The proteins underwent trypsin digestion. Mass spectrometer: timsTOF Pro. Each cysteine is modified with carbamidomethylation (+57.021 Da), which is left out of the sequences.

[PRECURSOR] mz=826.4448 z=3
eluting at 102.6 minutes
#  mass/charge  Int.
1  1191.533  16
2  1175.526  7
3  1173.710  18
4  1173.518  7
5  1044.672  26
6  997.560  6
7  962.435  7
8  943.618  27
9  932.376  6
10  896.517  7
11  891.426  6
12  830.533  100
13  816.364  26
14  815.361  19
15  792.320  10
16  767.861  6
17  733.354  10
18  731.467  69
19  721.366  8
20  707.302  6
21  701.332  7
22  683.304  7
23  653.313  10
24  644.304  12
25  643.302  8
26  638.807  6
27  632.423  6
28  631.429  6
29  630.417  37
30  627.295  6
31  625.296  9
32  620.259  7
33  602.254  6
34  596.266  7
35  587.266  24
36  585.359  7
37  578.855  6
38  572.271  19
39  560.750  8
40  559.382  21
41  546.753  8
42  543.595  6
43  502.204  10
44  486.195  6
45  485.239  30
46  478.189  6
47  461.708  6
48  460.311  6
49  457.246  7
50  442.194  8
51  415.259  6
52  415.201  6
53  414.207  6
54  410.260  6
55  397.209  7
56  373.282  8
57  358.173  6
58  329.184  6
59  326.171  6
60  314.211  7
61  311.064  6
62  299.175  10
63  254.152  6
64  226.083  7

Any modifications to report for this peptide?
No modification to report.

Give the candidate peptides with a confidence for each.
AVQDASAGDFGTAIETLVTAVSLIK, near certain

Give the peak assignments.
373.282 -> y3, 460.311 -> y4, 559.382 -> y5, 630.417 -> y6, 731.467 -> y7, 830.533 -> y8, 943.618 -> y9, 1044.672 -> y10, 1173.710 -> y11, 299.175 -> b3, 485.239 -> b5, 572.271 -> b6, 643.302 -> b7, 815.361 -> b9, 962.435 -> b10, 1191.533 -> b13, 578.855 -> y11-17(2+), 625.296 -> b7-18, 683.304 -> b8-17, 1173.518 -> b13-18, 415.259 -> int(TLVT)

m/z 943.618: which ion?
Ion y9 is the peak at m/z 943.618: the last 9 residues (LVTAVSLIK), charge 1+.

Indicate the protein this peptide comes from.
Cleavage and polyadenylation specificity factor subunit 6 (VCS650_LOCUS20239, A0A814PEN1, Adineta steineri), residues 458 to 482 (not unique: other genes encoding it, 4).

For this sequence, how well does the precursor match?
The mass error is +2.6 ppm, as the calculated m/z is 826.4426.